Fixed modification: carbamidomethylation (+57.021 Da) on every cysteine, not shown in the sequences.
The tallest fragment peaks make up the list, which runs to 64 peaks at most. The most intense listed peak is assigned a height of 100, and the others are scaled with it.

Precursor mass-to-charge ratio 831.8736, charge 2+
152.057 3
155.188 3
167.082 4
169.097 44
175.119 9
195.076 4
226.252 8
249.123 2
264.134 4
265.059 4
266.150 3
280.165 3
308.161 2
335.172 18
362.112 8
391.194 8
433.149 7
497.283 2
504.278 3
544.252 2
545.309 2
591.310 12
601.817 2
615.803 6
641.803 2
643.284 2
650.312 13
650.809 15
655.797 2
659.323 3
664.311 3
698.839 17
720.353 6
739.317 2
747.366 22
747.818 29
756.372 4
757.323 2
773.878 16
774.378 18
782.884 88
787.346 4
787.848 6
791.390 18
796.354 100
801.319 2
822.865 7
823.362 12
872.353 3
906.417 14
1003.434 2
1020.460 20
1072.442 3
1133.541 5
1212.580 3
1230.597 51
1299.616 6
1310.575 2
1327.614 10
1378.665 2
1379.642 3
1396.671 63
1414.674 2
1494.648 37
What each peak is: 175.119 -> y1, 391.194 -> y3, 504.278 -> y4, 591.310 -> y5, 720.353 -> y6, 791.390 -> y7, 906.417 -> y8, 1020.460 -> y9, 1133.541 -> y10, 1230.597 -> y11, 615.803 -> y11++, 1494.648 -> y13, 796.354 -> y14++, 169.097 -> b2, 266.150 -> b3, 433.149 -> b4, 643.284 -> b6, 757.323 -> b7, 872.353 -> b8, 1072.442 -> b10, 1003.434 -> y9-NH3, 1212.580 -> y11-H2O, 1299.616 -> y12-H3PO4, 650.312 -> y12-H3PO4++, 1396.671 -> y13-H3PO4, 698.839 -> y13-H3PO4++, 747.366 -> y14-H3PO4++, 787.346 -> y14-H2O++, 787.848 -> y14-NH3++, 335.172 -> b4-H3PO4, 545.309 -> b6-H3PO4, 739.317 -> b7-H2O, 774.378 -> b8-H3PO4, 782.884 -> prec-H3PO4++, 822.865 -> prec-H2O++, 823.362 -> prec-NH3++, 265.059 -> int(PS[+79.9663]), 362.112 -> int(PPS[+79.9663]), 650.809 -> y12-H3PO4++ 13C
First choice: APPS[+79.9663]PLNDAESLSER
Confidence in the match: 99%
Mods: phosphorylation on S4
Formula: C66H108N19O29P
Monoisotopic mass: 1661.7298 Da
Intensity explained: 85%
Order taken from the database: S13-E14

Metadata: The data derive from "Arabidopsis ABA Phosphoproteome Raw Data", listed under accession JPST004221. Sample source (organism): Arabidopsis thaliana. The sample: strain: Col-0; genotype: wild type; material: shoot; treatment: abscisic acid (ABA); dose: 50 µM; time: 90 min; extract: phosphopeptide enrichment (HAMMOC). The peptides result from digestion with trypsin. The mass spectrometer used was Q Exactive, with HCD as the fragmentation method.